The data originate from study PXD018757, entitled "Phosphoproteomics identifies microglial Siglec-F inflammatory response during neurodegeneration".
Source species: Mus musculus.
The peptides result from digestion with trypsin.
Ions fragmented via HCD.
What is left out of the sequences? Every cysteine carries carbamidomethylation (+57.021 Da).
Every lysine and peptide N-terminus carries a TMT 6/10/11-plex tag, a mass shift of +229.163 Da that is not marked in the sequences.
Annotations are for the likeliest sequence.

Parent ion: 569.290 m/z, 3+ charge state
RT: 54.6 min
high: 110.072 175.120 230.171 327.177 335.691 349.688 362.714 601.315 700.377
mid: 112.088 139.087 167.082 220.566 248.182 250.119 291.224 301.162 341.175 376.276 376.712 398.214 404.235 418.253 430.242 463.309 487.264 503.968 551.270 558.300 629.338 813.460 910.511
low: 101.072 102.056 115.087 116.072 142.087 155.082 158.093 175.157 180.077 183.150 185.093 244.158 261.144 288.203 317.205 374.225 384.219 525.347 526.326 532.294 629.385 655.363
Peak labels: 101.072 [imm(Q)], 112.088 [imm(R-NH3)], 158.093 [y(1)-NH3], 175.120 [y(1)], 230.171 [whole tag], 317.205 [b(1)], 404.235 [b(2)], 430.242 [y(4)], 487.264 [y(5)], 532.294 [b(3)], 558.300 [y(6)], 601.315 [b(4)-H3PO4], 629.338 [y(7)], 700.377 [y(8)], 813.460 [y(9)], 910.511 [y(10)]
Candidate sequences:
- SSQS[+79.9663]PPLAAAGPSAR (very strong, 99%)
PTMs: phosphorylation on S4 | Formula: C66[13C]4H118N20[15N]O26P | Calculated monoisotopic mass: 1704.8399 Da | From protein: E3 ubiquitin-protein ligase TTC3 (Ttc3, O88196) | Organism: Mus musculus